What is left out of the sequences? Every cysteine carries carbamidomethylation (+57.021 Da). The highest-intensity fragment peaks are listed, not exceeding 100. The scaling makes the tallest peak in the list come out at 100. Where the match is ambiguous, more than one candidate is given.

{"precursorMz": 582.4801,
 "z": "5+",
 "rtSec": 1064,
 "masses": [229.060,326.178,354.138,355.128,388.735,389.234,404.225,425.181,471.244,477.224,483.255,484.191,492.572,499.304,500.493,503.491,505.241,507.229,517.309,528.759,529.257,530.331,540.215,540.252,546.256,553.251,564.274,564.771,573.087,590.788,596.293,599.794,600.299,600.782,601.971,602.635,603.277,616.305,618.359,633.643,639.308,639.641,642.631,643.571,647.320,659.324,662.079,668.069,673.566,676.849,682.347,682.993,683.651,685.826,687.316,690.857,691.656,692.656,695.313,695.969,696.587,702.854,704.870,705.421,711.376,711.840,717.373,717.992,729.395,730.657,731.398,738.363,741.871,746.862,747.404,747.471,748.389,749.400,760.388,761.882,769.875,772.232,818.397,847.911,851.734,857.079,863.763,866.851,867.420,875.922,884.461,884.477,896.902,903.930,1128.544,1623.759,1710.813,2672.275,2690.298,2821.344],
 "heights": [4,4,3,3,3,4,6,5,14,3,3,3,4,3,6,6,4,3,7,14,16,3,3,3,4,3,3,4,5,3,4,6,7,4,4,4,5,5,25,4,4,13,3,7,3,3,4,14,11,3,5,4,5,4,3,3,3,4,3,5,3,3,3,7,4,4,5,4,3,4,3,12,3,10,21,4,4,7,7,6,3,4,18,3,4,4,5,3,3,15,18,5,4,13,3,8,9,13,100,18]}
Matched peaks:
  404.225 y4
  425.181 internal-GHET
  471.244 y9²⁺
  499.304 y5-H2O
  517.309 y5
  528.759 y10²⁺
  529.257 y10²⁺ 13C
  564.274 y11²⁺
  564.771 y11²⁺ 13C
  590.788 y12-H2O²⁺
  599.794 y12²⁺
  600.299 y12²⁺ 13C
  618.359 y6
  729.395 y7-H2O
  747.404 y7
  884.461 y8
  1710.813 b16
  2672.275 y26-H2O
  2690.298 y26
  2821.344 y27
Likeliest peptide: SMNNVGRPTRPEAANDAAN(deam)GHETLTGAR - 90%
Modifications: deamidation on N19; Monoisotopic mass: 2907.3642 Da; Error: -0.0 ppm; Matched intensity: 43%; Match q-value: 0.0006; Species: Caulobacter vibrioides; Precursor neutral mass: 2907.364 Da; Order taken from the database: N3-D16, T25-R28

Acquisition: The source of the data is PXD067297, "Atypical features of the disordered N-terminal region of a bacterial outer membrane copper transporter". Origin (species): Caulobacter vibrioides NA1000. Recorded for this sample: strain: NA1000; medium: PYE. Protease for the digest: trypsin. MS/MS acquired on timsTOF Pro.